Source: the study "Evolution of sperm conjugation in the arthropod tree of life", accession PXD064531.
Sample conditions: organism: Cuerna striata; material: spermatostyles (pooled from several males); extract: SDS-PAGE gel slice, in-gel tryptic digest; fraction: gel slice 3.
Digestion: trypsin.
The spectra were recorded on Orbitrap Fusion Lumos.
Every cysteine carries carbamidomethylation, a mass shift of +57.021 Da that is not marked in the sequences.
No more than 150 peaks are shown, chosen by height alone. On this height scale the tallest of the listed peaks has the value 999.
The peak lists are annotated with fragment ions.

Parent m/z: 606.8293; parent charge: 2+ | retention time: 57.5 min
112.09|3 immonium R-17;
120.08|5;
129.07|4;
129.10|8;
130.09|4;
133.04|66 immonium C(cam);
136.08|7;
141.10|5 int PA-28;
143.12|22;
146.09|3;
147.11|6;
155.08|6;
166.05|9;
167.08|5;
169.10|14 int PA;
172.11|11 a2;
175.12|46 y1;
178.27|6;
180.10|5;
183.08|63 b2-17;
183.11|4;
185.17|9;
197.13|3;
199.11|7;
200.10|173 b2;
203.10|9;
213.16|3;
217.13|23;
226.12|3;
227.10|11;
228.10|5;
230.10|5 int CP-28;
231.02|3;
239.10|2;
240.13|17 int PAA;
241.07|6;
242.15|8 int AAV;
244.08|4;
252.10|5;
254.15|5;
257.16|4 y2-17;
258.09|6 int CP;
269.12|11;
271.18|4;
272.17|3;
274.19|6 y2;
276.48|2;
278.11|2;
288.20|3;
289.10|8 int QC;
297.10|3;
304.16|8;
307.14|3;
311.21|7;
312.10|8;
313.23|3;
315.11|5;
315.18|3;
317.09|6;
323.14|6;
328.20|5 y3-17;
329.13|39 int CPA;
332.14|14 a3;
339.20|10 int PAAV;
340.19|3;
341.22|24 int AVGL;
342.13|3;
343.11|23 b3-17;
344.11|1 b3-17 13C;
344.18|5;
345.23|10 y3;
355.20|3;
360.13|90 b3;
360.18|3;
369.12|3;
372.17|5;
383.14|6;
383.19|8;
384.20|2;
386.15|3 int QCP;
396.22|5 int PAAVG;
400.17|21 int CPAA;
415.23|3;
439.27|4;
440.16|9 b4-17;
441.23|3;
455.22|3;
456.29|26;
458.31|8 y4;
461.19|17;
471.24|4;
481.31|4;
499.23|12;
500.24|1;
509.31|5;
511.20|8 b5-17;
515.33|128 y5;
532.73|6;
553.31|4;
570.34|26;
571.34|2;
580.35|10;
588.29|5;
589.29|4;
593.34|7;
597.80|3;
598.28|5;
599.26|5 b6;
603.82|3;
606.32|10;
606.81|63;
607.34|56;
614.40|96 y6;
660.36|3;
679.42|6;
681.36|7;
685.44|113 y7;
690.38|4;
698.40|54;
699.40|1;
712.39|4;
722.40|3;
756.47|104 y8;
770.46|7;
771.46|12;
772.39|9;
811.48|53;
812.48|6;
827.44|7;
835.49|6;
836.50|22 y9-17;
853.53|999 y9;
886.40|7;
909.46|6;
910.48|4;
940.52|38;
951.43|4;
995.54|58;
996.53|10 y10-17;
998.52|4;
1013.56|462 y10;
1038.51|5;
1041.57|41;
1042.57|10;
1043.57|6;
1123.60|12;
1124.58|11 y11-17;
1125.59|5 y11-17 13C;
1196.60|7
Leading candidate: AQCPAAVGLAVR, firm, 99%
Calculated monoisotopic mass: 1211.6445 Da | Explained intensity: 73% | Backbone bonds with an ion: 10 of 11 | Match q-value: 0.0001 | Protein: Elongin-B (g.1914, A0A1B6H4Z0) | Precursor neutral mass: 1211.644 Da